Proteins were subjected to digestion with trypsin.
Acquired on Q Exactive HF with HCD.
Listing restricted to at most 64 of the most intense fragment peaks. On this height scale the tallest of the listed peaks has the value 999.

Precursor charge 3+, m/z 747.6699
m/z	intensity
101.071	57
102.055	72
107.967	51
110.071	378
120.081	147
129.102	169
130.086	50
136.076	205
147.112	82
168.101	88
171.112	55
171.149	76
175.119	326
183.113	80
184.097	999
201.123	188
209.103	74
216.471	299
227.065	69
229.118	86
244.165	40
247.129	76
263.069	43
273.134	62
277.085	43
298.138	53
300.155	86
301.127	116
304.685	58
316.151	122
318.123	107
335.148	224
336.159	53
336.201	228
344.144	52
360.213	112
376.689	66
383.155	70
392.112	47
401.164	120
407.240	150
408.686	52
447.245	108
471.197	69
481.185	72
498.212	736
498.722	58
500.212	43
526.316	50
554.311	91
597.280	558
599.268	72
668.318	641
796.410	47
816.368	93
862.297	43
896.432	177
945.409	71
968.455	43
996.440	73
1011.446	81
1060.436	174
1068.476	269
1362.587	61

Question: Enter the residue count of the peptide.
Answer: Number of residues: 18.

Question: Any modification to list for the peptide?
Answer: Yes, record oxidation on M7, succinylation on K13 and carbamidomethylation on C17.

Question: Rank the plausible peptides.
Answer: VVHAFDM(ox)EDLGDK(succ)AVYC(cam)R [very strong]

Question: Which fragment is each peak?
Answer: 175.12 y1, 335.15 y2, 498.21 y3, 597.28 y4, 668.32 y5, 896.43 y6, 1011.45 y7, 1068.48 y8, 336.20 b3, 407.24 b4, 554.31 b5, 816.37 b7, 408.69 b7^2, 945.41 b8, 1060.44 b9, 318.12 y2-NH3, 481.19 y3-NH3, 996.44 b9-CH4SO, 171.15 a2, 526.32 a5, 171.11 int LG, 201.12 int DL-CO, 209.10 int HA, 229.12 int DL, 263.07 int DM(ox), 277.09 int M(ox)E, 300.16 int K(succ)A, 316.15 int DK(succ)-CO, 344.14 int DK(succ), 392.11 int DM(ox)E, 401.16 int GDK(succ), 471.20 int HAFD, 102.06 imm E, 110.07 imm H, 120.08 imm F, 136.08 imm Y

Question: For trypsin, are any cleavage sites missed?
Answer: Missed cleavages: none.

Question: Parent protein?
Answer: CDGSH iron-sulfur domain-containing protein 1 (Cisd1, Q91WS0), residues 56 to 73.